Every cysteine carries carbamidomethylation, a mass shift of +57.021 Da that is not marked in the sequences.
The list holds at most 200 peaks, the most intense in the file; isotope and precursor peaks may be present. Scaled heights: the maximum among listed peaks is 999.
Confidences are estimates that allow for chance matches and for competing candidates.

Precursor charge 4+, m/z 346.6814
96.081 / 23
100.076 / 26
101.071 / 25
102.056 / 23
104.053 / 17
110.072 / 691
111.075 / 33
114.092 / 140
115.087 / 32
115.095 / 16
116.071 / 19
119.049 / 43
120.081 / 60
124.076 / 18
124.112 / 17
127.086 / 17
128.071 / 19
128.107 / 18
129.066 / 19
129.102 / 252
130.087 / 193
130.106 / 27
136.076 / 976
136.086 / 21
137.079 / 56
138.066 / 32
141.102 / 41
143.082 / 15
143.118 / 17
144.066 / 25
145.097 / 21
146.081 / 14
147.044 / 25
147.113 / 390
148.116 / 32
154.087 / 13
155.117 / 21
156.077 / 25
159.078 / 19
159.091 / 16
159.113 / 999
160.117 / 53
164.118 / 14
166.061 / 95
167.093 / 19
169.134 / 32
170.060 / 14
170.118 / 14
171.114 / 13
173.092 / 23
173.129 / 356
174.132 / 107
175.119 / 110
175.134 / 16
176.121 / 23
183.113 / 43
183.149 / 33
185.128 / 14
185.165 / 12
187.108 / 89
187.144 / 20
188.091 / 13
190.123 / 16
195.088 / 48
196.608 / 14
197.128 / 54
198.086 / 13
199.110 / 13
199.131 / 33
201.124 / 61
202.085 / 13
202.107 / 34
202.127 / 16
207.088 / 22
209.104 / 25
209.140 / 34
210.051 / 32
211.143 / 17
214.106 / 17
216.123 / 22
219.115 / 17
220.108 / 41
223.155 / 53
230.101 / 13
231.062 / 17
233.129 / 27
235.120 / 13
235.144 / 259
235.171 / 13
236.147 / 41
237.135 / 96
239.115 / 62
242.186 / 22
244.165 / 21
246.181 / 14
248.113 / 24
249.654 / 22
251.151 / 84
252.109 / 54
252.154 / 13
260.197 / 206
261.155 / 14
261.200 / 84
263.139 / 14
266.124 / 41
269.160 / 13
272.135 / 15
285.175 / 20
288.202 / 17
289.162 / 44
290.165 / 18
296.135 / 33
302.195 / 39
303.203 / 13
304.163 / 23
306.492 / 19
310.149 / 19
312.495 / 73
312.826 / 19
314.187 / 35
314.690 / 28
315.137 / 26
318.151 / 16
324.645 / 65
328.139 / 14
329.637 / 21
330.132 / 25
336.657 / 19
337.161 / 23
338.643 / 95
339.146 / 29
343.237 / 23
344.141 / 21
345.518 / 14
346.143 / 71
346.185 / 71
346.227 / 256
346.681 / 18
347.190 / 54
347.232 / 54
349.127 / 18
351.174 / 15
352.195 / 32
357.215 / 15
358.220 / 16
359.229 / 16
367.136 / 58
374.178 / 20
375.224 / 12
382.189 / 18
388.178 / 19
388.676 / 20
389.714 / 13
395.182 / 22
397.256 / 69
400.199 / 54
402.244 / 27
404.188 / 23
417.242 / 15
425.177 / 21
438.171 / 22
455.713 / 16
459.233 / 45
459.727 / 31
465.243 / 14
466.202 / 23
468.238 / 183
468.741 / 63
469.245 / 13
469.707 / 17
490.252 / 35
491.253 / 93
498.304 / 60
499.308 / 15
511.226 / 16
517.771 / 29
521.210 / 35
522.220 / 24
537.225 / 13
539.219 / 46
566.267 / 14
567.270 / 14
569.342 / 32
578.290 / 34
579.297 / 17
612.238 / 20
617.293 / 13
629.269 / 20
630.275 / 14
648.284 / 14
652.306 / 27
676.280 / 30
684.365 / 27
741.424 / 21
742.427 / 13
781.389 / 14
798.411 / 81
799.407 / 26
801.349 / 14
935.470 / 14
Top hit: SVYVHNDATHLK
Confidence in the match: almost certain, 99%
Lower-ranked matches: n/a
Precursor mass error: +1.6 ppm
Backbone bonds with an ion: 10 of 11
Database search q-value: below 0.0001
From protein: DUF3456 domain-containing protein (CELE_F01F1.15, Q95QN1)
Residues: 102-113
Organism: Caenorhabditis elegans
Order not shown by the fragments: S1-V2
Explained peaks: 147.113 y1+ +K; 260.197 y2+ +L; 397.256 y3+ +H; 199.131 y3++; 498.304 y4+ +T; 249.654 y4++; 569.342 y5+ +A; 285.175 y5++; 684.365 y6+ +D; 798.411 y7+ +N; 935.470 y8+ +H; 468.238 y8++; 312.495 y8+++; 517.771 y9++ +V; 187.108 b2+ +SV; 129.102 y1-H2O+; 130.087 y1-NH3+; 242.186 y2-H2O+; 781.389 y7-NH3+; 459.233 y8-H2O++; 459.727 y8-NH3++; 159.113 a2+; 346.681 prec++++; 145.097 AT-CO internal; 173.092 AT internal; 209.140 VH-CO internal; 223.155 HL-CO internal; 235.144 VY-CO internal; 237.135 VH internal; 239.115 TH internal; 251.151 HL internal; 252.109 HN internal; 263.139 VY internal; 310.149 ATH internal; 352.195 THL internal; 367.136 HND internal; 400.199 YVH internal; 425.177 DATH internal; 438.171 HNDA internal; 466.202 VHND internal; 110.072 immonium H; 136.076 immonium Y; 111.075 immonium H isotope; 130.106 y1-H2O+ isotope; 137.079 immonium Y isotope; 148.116 y1+ isotope; 160.117 a2+ isotope; 236.147 VY-CO internal isotope; 252.154 HL internal isotope; 261.200 y2+ isotope; 468.741 y8++ isotope; 469.245 y8++ 2nd isotope; 499.308 y4+ isotope

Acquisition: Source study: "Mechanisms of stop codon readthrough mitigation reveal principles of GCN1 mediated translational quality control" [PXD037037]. Species in the dataset: Caenorhabditis elegans and Homo sapiens. Proteins were proteolysed with trypsin. Precursors were fragmented using HCD; instrument: Q Exactive HF.